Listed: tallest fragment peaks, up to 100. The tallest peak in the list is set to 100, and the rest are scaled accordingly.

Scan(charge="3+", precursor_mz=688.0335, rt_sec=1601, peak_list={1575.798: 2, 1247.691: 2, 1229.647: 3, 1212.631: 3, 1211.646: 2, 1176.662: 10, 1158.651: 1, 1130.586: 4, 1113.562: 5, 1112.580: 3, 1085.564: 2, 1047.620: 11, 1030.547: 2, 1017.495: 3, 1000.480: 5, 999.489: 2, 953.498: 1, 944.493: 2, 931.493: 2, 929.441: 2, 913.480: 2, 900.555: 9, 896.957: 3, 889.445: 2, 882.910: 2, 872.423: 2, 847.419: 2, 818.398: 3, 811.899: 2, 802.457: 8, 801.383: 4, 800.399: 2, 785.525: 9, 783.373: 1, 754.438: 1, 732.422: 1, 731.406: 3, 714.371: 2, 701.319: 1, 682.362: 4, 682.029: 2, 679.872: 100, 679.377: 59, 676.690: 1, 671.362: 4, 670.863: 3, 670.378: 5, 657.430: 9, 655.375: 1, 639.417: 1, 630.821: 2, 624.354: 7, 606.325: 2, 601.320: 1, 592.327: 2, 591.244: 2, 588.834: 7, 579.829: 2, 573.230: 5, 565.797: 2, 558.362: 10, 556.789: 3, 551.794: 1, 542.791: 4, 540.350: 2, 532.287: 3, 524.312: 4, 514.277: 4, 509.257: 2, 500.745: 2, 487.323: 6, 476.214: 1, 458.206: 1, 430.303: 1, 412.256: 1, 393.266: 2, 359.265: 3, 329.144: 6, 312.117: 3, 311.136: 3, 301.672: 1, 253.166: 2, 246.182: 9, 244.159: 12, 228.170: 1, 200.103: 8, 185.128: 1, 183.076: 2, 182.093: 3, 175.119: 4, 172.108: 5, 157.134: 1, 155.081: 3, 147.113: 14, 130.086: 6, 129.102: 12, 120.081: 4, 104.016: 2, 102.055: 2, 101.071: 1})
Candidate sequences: {"LRVAGYAAPMTSLEDGVRR": "strong"}
Mods: none | Elemental formula: C88H148N28O27S | Precursor mass error: -0.1 ppm | Intensity explained: 11% | Species: Akkermansia muciniphila | Residues whose order the peaks leave open: L1-R2, G5-A8, P9-M10, S12-E14, G16-R18
Peak labels: 175.119: y1, 244.159: y4^2, 301.672: y5^2, 931.493: y8, 630.821: y11^2, 811.899: y15^2, 847.419: y16^2, 896.957: y17^2, 802.457: b8, 1030.547: b10, 1575.798: b15, 944.493: b18^2, 913.480: y8-18, 253.166: b2-17, 682.029: precursor-18^3, 682.362: precursor-17^3, 102.055: imm E
Looks chimeric with: QAEFDKVAGALVK [z=2] - 147.113: y1, 200.103: b2, 246.182: y2, 329.144: b3, 359.265: y3, 430.303: y4, 476.214: b4, 487.323: y5, 558.362: y6, 591.244: b5, 657.430: y7, 785.525: y8, 889.445: b8, 900.555: y9, 1017.495: b10, 1047.620: y10, 1130.586: b11, 1176.662: y11, 1229.647: b12, 1247.691: y12

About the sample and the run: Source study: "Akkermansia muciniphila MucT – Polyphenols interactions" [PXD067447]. The sample was prepared from Akkermansia muciniphila ATCC BAA-835. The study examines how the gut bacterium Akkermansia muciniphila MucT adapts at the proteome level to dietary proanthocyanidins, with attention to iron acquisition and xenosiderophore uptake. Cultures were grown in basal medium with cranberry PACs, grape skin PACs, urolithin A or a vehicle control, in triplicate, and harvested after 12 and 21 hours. Sample details: strain: MucT (ATCC BAA-835); material: cells; medium: basal medium; treatment: vehicle control; time: 21 h. Proteins were cut into peptides with trypsin. Run on Orbitrap Exploris 480, fragmented with HCD.